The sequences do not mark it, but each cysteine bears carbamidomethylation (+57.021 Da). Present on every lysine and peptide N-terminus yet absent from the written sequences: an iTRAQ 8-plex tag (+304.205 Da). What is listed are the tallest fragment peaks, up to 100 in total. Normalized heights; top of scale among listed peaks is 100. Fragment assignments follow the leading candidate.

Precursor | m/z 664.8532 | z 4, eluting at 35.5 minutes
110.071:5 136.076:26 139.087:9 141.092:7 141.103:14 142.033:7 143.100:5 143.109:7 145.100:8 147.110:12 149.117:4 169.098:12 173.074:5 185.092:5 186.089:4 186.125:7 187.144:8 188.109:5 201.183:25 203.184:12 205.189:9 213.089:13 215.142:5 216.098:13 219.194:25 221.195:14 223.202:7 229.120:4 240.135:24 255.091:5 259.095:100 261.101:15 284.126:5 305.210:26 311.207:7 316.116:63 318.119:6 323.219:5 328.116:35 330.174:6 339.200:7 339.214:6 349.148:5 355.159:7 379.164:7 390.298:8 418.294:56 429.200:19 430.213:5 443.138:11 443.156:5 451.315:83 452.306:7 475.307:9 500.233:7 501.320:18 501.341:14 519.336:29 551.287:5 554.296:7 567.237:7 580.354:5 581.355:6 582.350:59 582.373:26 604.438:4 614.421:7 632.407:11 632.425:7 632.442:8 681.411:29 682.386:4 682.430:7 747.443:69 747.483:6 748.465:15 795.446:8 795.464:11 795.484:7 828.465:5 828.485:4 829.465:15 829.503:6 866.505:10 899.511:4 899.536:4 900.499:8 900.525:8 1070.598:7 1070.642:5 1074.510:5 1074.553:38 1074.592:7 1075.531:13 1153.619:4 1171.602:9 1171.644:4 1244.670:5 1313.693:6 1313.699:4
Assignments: 136.076 is imm Y, 305.210 is intact tag, 339.200 is internal PAAV, 349.148 is internal YAN, 355.159 is internal DPAA, 390.298 is a1, 418.294 is b1, 443.138 is internal DPDD, 451.315 is y1, 501.341 is b2-H2O, 519.336 is b2, 567.237 is internal PDDPAA, 582.350 is y2, 604.438 is a3, 614.421 is b3-H2O, 632.425 is b3, 681.411 is y3, 747.443 is b4, 795.464 is y4, 866.505 is y5, 1074.553 is b7, 1153.619 is b8-H2O, 1171.602 is b8, 1244.670 is y8, 1313.693 is b10
Suggested sequence: ITIDPDDPAAVSQYANVMK (confident)
Mods: only the fixed ones
Calculated monoisotopic mass: 2655.4039 Da
Mass error: -7.6 ppm
Matched intensity: 40%
Residues whose order the peaks leave open: P5-D7, S12-Y14

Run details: Organism of origin: Arachis hypogaea. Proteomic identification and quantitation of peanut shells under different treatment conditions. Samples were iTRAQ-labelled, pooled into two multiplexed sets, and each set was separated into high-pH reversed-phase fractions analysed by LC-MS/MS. Peptides were produced with trypsin as the protease. Data were collected on TripleTOF 5600.